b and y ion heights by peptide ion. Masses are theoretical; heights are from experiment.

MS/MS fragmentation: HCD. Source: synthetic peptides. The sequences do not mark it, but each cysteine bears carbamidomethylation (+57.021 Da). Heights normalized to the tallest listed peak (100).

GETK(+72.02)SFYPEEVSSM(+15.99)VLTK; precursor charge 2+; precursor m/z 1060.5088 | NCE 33
147.11  11 = y(1)
187.07  24 = b(2)
248.16  22 = y(2)
288.12  11 = b(3)
361.24  18 = y(3)
460.31  16 = y(4)
488.24  7 = b(4)
505.27  3 = y(9) 2+
556.25  4 = b(9) 2+
575.27  9 = b(5)
607.35  12 = y(5)
694.38  14 = y(6)
781.41  29 = y(7)
880.48  12 = y(8)
1009.52  12 = y(9)
1138.57  5 = y(10)
1235.62  100 = y(11)
1398.68  29 = y(12)
1545.75  10 = y(13)
1632.78  13 = y(14)

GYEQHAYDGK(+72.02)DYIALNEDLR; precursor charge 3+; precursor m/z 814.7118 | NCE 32
175.12  44 = y(1)
288.20  45 = y(2)
403.23  14 = y(3)
478.19  4 = b(4)
532.27  20 = y(4)
611.31  2 = y(10) 2+
615.25  6 = b(5)
646.32  48 = y(5)
668.78  15 = b(11) 2+
686.29  14 = b(6)
750.31  4 = b(12) 2+
759.40  21 = y(6)
830.44  100 = y(7)
849.35  9 = b(7)
943.52  36 = y(8)
964.38  15 = b(8)
1021.40  1 = b(9)
1106.58  9 = y(9)
1134.51  4 = b(19) 2+
1221.52  1 = b(10)
1221.61  8 = y(10)
1336.54  22 = b(11)
1499.61  6 = b(12)
1612.69  1 = b(13)

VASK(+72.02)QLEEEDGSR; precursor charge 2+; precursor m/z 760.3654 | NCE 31
171.11  40 = b(2)
175.12  48 = y(1)
258.14  26 = b(3)
262.15  4 = y(2)
319.17  51 = y(3)
411.17  4 = y(7) 2+
434.20  25 = y(4)
458.26  18 = b(4)
563.24  22 = y(5)
586.32  16 = b(5)
629.79  1 = b(11) 2+
631.80  18 = y(10) 2+
675.31  10 = y(11) 2+
692.28  40 = y(6)
699.40  14 = b(6)
710.83  2 = y(12) 2+
821.33  69 = y(7)
828.45  1 = b(7)
934.41  100 = y(8)
957.49  1 = b(8)
1062.47  73 = y(9)
1262.59  6 = y(10)
1349.62  19 = y(11)
1420.66  5 = y(12)

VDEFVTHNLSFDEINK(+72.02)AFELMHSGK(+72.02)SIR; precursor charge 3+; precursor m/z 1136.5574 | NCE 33
175.12  100 = y(1)
288.20  18 = y(2)
344.15  22 = b(3)
375.24  16 = y(3)
632.37  76 = y(5)
719.40  50 = y(6)
856.46  52 = y(7)
987.50  58 = y(8)
1100.59  36 = y(9)
1229.63  20 = y(10)
1376.70  42 = y(11)
1447.74  49 = y(12)

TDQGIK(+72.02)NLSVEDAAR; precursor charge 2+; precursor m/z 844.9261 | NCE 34
175.12  21 = y(1)
217.08  10 = b(2)
246.16  5 = y(2)
317.19  37 = y(3)
345.14  9 = b(3)
402.16  32 = b(4)
432.22  16 = y(4)
515.25  7 = b(5)
561.26  19 = y(5)
587.81  2 = y(10) 2+
660.33  13 = y(6)
715.36  3 = b(6)
747.36  64 = y(7)
860.45  34 = y(8)
942.49  2 = b(8)
974.49  77 = y(9)
1128.59  2 = b(10)
1174.61  100 = y(10)
1287.69  12 = y(11)
1344.71  33 = y(12)

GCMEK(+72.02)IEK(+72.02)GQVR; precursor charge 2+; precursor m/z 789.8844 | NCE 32
175.12  31 = y(1)
274.19  18 = y(2)
349.10  3 = b(3)
402.25  8 = y(3)
451.26  1 = y(7) 2+
459.27  51 = y(4)
460.70  1 = b(7) 2+
478.14  4 = b(4)
551.32  1 = y(8) 2+
560.75  1 = b(8) 2+
659.38  37 = y(5)
678.26  4 = b(5)
681.36  2 = y(10) 2+
788.43  100 = y(6)
791.34  1 = b(6)
901.51  86 = y(7)
920.39  1 = b(7)
1101.63  49 = y(8)
1177.52  3 = b(9)
1230.67  27 = y(9)
1361.71  25 = y(10)
1404.65  1 = b(11)

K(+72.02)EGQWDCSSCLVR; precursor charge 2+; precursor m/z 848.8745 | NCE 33
175.12  64 = y(1)
274.19  20 = y(2)
330.17  100 = b(2)
387.19  48 = b(3)
387.27  14 = y(3)
515.25  27 = b(4)
701.33  8 = b(5)
816.35  6 = b(6)
996.42  49 = y(8)